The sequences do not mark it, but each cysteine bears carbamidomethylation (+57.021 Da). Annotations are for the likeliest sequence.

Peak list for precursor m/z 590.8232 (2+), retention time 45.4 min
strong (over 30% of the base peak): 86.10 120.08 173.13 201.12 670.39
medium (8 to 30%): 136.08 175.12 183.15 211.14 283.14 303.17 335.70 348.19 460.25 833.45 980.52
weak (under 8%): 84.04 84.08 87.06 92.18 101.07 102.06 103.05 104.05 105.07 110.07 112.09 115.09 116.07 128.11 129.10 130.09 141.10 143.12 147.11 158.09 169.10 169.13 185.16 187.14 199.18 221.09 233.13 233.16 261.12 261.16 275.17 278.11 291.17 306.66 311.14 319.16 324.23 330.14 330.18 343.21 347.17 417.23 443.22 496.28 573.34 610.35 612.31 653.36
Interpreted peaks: 175.12 is y1; 347.17 is y3; 460.25 is y4; 573.34 is y5; 670.39 is y6; 335.70 is y6^2; 833.45 is y7; 417.23 is y7^2; 980.52 is y8; 201.12 is b2; 348.19 is b3; 158.09 is y1-NH3; 330.14 is y3-NH3; 443.22 is y4-NH3; 653.36 is y6-NH3; 330.18 is b3-H2O; 173.13 is a2; 183.15 is internal PI-CO; 211.14 is internal PI; 233.13 is internal YP-CO; 233.16 is internal IF-CO; 261.12 is internal YP; 261.16 is internal IF; 283.14 is internal FY-CO; 311.14 is internal FY; 324.23 is internal PIL; 496.28 is internal PILGD; 86.10 is immonium L/I; 112.09 is immonium R-NH3; 120.08 is immonium F; 136.08 is immonium Y
Peptide candidates:
- SIFYPILGDR (prob. 0.99)
Precursor error: +2.6 ppm
Matched intensity: 88%
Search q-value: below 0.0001
Organism: Aliivibrio salmonicida
Order not shown by the fragments: S1-I2, G8-D9

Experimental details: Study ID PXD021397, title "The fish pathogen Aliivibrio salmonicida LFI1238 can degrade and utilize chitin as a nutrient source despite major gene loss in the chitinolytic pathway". Derived from Aliivibrio salmonicida LFI1238. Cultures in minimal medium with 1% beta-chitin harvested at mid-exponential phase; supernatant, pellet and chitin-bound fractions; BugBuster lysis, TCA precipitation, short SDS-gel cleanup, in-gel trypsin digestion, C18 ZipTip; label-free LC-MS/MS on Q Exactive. Experimental condition: strain: LFI1238; medium: minimal medium with 1% beta-chitin as sole carbon source; time: mid-exponential phase. The proteins underwent trypsin digestion. Tandem mass spectra were obtained on Q Exactive by means of HCD fragmentation.